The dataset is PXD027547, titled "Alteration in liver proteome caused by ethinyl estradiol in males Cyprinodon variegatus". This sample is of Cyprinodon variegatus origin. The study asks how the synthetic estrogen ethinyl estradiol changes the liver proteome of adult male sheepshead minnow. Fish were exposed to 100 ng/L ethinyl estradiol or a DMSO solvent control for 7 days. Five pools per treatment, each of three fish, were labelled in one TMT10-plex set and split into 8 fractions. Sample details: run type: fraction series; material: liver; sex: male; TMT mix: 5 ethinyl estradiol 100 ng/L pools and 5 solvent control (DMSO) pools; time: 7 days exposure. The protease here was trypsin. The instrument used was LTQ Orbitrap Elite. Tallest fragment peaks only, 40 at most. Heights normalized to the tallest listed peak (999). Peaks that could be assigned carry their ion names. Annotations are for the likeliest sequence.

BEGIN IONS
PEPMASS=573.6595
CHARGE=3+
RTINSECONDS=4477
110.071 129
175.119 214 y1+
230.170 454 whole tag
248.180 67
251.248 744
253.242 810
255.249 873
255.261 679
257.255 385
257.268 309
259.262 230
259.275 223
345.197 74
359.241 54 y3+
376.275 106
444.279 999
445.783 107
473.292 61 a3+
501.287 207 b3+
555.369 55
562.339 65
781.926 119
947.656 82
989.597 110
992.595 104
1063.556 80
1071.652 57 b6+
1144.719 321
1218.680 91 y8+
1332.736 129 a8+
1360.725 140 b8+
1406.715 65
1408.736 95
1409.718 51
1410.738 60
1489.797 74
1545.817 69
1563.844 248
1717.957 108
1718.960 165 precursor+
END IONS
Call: [TMT6plex]-GVDVNK[TMT6plex]C[Carbamidomethyl]EIAR (90%)
PTMs: a TMT 6/10/11-plex tag on the N-terminus, a TMT 6/10/11-plex tag on K6 and carbamidomethylation on C7; Elemental formula: C67[13C]8H129N19[15N]2O22S; Monoisotopic mass: 1717.9551 Da; Bond coverage: 4 of 10; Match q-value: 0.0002; Measured neutral mass: 1717.957 Da; Order taken from the database: G1-D3, V4-K6, C7-E8, I9-A10